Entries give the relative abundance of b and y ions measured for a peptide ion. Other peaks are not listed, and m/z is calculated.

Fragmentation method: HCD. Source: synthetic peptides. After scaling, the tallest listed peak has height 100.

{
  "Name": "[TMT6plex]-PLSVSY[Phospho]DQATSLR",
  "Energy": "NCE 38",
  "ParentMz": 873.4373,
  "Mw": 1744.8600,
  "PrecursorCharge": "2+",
  "productMz": [175.119, 288.203, 327.223, 375.235, 440.307, 476.283, 527.339, 547.320, 626.407, 675.378, 713.440, 790.405, 956.469, 1033.435, 1071.496, 1120.467, 1199.555, 1219.535, 1270.592, 1306.568, 1419.652, 1571.756],
  "int": [64, 15, 7, 21, 63, 17, 56, 14, 43, 100, 22, 7, 7, 4, 36, 18, 11, 10, 9, 22, 8, 16],
  "label": ["y1", "y2", "b1", "y3", "b2", "y4", "b3", "y5", "b4", "y6", "b5", "y7", "b6", "y8", "b7", "y9", "b8", "y10", "b9", "y11", "y12", "b12"]
}

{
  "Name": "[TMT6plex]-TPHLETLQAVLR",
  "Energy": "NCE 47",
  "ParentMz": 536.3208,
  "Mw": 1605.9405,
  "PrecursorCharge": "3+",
  "productMz": [175.119, 283.168, 288.203, 331.218, 339.710, 387.271, 404.232, 428.271, 454.756, 458.309, 511.298, 565.330, 586.367, 678.414, 699.451, 800.499, 807.456, 929.541, 1042.625],
  "int": [33, 63, 8, 100, 8, 5, 10, 12, 6, 15, 1, 53, 14, 2, 8, 14, 1, 11, 4],
  "label": ["y1", "b3(2+)", "y2", "b1", "b4(2+)", "y3", "b5(2+)", "b2", "b6(2+)", "y4", "b7(2+)", "b3", "y5", "b4", "y6", "y7", "b5", "y8", "y9"]
}

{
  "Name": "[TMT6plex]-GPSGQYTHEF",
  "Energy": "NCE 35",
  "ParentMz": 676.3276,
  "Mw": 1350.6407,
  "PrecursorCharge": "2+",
  "productMz": [166.086, 287.192, 384.244, 432.188, 471.276, 528.298, 529.267, 533.235, 593.788, 656.357, 819.420, 920.468, 1057.526, 1065.464],
  "int": [3, 9, 2, 32, 11, 13, 32, 7, 26, 91, 60, 100, 2, 3],
  "label": ["y1", "b1", "b2", "y3", "b3", "b4", "b8(2+)", "y4", "b9(2+)", "b5", "b6", "b7", "b8", "y9"]
}